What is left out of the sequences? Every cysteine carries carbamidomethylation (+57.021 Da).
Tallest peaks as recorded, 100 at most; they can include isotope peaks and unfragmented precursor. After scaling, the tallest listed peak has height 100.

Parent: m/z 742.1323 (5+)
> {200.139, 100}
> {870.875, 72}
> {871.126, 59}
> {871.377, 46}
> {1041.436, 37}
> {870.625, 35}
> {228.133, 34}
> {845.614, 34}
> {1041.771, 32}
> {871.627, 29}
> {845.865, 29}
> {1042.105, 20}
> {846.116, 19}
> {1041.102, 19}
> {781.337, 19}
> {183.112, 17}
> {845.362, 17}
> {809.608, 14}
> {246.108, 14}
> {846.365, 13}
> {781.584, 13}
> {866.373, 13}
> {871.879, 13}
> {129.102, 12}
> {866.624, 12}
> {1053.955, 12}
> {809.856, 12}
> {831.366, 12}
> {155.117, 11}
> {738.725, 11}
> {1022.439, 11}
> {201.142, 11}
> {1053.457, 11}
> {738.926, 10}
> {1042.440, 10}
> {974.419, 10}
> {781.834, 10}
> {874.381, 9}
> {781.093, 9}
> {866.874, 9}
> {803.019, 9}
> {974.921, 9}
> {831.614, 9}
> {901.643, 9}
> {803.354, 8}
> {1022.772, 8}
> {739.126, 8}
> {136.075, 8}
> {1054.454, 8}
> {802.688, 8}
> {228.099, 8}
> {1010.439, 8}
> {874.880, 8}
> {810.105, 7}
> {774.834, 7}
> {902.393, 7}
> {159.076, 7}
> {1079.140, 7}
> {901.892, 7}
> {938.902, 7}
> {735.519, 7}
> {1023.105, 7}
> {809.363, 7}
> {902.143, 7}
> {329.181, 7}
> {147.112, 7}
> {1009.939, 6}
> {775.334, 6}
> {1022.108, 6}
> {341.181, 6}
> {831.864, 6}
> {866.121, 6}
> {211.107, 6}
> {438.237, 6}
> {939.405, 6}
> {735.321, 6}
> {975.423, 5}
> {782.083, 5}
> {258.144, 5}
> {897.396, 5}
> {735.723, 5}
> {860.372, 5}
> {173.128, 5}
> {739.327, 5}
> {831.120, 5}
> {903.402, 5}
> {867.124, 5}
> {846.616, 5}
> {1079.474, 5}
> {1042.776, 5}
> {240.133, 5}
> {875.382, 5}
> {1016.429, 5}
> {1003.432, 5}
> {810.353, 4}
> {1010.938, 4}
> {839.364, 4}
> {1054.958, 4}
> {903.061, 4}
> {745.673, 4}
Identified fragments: 129.10 y1-H2O, 136.08 imm(Y), 147.11 y1, 200.14 a2, 201.14 a2 M+1, 211.11 b2-NH3, 228.10 internal-TGS-H2O, 228.13 b2, 246.11 internal-TGS, 258.14 y2-NH3, 329.18 b3, 438.24 y3, 738.73 p-NH3 5+, 738.93 p-NH3 5+ M+1, 739.13 p-NH3 5+ M+2, 739.33 p-NH3 5+ M+3, 774.83 y12 2+, 775.33 y12 2+ M+1, 802.69 y21 3+, 803.02 y21 3+ M+1, 803.35 y21 3+ M+2, 874.38 y14 2+, 874.88 y14 2+ M+1, 875.38 y14 2+ M+2, 938.90 y15 2+, 939.41 y15 2+ M+1, 974.42 y16 2+, 974.92 y16 2+ M+1, 975.42 y16 2+ M+2, 1009.94 y17 2+, 1010.44 y17 2+ M+1, 1010.94 y17 2+ M+2, 1022.11 y28 3+, 1022.44 y28 3+ M+1, 1022.77 y28 3+ M+2, 1023.11 y28 3+ M+3, 1041.10 y29 3+, 1041.44 y29 3+ M+1, 1041.77 y29 3+ M+2, 1042.11 y29 3+ M+3, 1053.46 y18 2+, 1053.96 y18 2+ M+1, 1054.45 y18 2+ M+2, 1054.96 y18 2+ M+3
Sequences that fit:
1. NLTGSLGGGEDKGDGDKSAAEAQGMSREEYEEYQK [0.99]
Chemical formula: C151H236N44O63S
Monoisotopic mass: 3705.6337 Da
Precursor mass error: -2.3 ppm
Bond coverage: 13 of 34
Species: Homo sapiens

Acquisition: Biological source: Homo sapiens. Proteins were proteolysed with trypsin. Fragmentation was done with HCD.